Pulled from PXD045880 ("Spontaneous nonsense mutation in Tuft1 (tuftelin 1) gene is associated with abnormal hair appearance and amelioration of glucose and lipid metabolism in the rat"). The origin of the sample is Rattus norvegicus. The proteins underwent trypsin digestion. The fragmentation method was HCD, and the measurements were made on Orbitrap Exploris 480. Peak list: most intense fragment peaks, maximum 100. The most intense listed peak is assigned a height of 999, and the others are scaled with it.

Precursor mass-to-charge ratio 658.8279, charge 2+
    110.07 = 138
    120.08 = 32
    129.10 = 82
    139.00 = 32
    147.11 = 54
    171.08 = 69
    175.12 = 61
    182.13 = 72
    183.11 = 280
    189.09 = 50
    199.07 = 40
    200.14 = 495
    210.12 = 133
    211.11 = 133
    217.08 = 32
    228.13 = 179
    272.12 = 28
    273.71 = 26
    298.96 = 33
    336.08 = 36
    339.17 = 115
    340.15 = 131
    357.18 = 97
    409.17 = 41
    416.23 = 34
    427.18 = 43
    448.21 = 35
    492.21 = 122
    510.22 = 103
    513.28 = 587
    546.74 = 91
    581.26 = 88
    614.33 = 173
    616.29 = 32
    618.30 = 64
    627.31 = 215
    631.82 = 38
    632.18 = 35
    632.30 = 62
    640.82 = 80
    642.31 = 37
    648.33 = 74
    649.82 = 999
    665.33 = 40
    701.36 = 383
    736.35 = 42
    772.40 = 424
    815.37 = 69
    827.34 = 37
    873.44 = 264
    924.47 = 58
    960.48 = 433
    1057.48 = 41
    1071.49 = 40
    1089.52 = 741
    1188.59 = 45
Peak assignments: y(1) 175.12 | y(4) 416.23 | y(5) 513.28 | y(6) 614.33 | y(7) 701.36 | y(8) 772.40 | y(9) 873.44 | y(10) 960.48 | y(11) 1089.52 | y(12) 1188.59 | b(2) 228.13 | b(3) 357.18 | b(6) 616.29 | b(2)-H2O 210.12 | b(2)-NH3 211.11 | b(3)-H2O 339.17 | b(3)-NH3 340.15 | b(4)-NH3 427.18 | a(2) 200.14 | parent-H2O++ 649.82 | int. ST-H2O 171.08 | int. ST 189.09 | int. ES-H2O 199.07 | int. ES 217.08
Peptide call: QVESTASTPGPSR, near certain
Molecular formula: C53H89N17O22 | Bonds covered: 10 of 12 | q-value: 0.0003